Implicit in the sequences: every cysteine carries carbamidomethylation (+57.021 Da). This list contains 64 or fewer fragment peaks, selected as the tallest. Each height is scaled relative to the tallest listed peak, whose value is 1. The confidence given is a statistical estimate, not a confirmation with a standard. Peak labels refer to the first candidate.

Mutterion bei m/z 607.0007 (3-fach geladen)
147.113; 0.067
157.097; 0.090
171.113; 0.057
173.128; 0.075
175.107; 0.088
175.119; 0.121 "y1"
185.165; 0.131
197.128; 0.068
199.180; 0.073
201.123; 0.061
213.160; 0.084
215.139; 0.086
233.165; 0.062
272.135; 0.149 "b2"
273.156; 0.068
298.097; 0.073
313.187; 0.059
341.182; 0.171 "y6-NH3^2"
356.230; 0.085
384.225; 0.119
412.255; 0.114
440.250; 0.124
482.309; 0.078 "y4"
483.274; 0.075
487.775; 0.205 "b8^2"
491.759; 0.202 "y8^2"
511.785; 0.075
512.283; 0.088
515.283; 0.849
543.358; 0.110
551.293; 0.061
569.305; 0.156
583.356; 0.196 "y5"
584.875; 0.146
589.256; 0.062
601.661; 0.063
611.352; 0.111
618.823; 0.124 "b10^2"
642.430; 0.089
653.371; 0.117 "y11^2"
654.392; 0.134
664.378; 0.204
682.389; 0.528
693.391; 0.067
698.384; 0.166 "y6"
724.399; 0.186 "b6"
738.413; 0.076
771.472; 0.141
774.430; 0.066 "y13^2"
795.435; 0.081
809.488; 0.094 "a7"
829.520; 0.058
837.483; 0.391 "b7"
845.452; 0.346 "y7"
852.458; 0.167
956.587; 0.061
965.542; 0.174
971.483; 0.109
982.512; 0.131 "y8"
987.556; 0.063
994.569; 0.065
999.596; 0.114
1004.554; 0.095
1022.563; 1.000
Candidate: RN(deam)EIPLIHFN(deam)TPIPR
Confidence: confident
Modified residues: deamidation on N2 and deamidation on N10 | Theoretical neutral mass: 1817.9788 Da | Error: +0.8 ppm | Matched intensity: 29% | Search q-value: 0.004 | Protein: Fibroblast growth factor 23 (FGF23, Q9GZV9) | Residues: 161-175 | Protein's organism: Homo sapiens

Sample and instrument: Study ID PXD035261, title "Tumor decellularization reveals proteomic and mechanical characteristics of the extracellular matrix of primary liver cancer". Sample source (organism): Homo sapiens. The study characterizes the extracellular matrix of primary liver cancers (hepatocellular carcinoma and cholangiocarcinoma) by decellularizing tumor and adjacent liver tissue and profiling the matrix proteome, alongside mechanical testing. Tumor and adjacent non-tumor matrix scaffolds from patients were analyzed by label-free proteomics, some with repeat injections. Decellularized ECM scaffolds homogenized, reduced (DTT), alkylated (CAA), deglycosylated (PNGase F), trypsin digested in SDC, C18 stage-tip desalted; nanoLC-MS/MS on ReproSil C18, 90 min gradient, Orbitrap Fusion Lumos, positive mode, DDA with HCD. Peptides were produced with trypsin as the protease. Instrument: Orbitrap Fusion Lumos; fragmentation: HCD.